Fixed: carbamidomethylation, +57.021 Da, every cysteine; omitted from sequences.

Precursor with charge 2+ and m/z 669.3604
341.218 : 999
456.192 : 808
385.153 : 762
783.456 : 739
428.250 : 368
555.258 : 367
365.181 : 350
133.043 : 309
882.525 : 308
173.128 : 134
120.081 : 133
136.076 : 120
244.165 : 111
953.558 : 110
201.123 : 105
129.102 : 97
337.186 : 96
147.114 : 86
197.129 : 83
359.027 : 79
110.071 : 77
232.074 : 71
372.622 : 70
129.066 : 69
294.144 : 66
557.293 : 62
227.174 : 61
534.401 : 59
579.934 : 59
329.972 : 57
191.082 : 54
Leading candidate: [Gln->pyro-Glu]-QICAVILESPPK
P(correct): 0.99
Formula: C60H100N14O18S
Monoisotopic mass: 1336.7061 Da
Backbone bonds with an ion: 8 of 11
Organism: Homo sapiens
Precursor neutral mass: 1336.706 Da
Residues whose order the peaks leave open: Q1-C3
Peak assignments: 147.114 y1, 244.165 y2, 341.218 y3, 428.250 y4, 557.293 y5, 783.456 y7, 882.525 y8, 953.558 y9, 385.153 b3, 456.192 b4, 555.258 b5, 129.102 y1-H2O, 197.129 a2, 227.174 IL internal, 232.074 CA internal, 133.043 C(cam) immonium

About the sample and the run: Species: Homo sapiens. Experimental condition: run type: fraction series; strain: Hep3B; material: cells; health: hepatocellular carcinoma; method: Q Exactive, data-dependent LC-MS/MS; fraction: fraction 7. Fragmentation by HCD.